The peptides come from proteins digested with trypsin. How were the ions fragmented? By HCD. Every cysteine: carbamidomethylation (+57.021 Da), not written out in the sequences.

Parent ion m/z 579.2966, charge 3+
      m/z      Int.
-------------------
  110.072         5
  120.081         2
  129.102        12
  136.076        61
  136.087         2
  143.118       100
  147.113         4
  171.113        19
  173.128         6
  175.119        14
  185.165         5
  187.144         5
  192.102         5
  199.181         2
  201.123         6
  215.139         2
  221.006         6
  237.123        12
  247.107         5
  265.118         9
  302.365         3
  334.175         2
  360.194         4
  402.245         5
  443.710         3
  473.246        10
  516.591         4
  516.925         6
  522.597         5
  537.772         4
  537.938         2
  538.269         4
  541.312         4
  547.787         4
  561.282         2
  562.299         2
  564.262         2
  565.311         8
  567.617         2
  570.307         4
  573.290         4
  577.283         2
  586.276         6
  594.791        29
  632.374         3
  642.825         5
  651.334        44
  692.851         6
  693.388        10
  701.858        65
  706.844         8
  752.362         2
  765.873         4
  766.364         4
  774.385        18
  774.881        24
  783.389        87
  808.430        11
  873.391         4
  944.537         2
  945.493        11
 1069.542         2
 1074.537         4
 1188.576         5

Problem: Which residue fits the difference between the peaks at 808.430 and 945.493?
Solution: With a residue mass of 137.059, histidine (H) matches the gap of 137.063.

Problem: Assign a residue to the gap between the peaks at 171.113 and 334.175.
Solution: The gap amounts to 163.062; the matching residue is tyrosine (Y) at residue mass 163.063.

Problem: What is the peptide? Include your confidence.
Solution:
1. GIYTLNEHDKYNIR 99%

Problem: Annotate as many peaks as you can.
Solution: 110.072 imm H; 136.076 imm Y; 143.118 a2; 171.113 b2; 175.119 y1; 187.144 internal-TL-CO; 215.139 internal-TL; 237.123 internal-YT-CO; 247.107 internal-YT-H2O; 265.118 internal-YT; 334.175 b3; 402.245 y3; 473.246 y7^2+; 522.597 y12^3+; 537.772 y8^2+; 538.269 y8^2+ isotope; 565.311 y4; 573.290 precursor-H2O^3+; 577.283 b10-H2O^2+; 586.276 y9-NH3^2+; 594.791 y9^2+; 642.825 y10-NH3^2+; 651.334 y10^2+; 692.851 y11-H2O^2+; 701.858 y11^2+; 774.385 y12-H2O^2+; 774.881 y12-NH3^2+; 783.389 y12^2+; 808.430 y6; 945.493 y7; 1074.537 y8; 1188.576 y9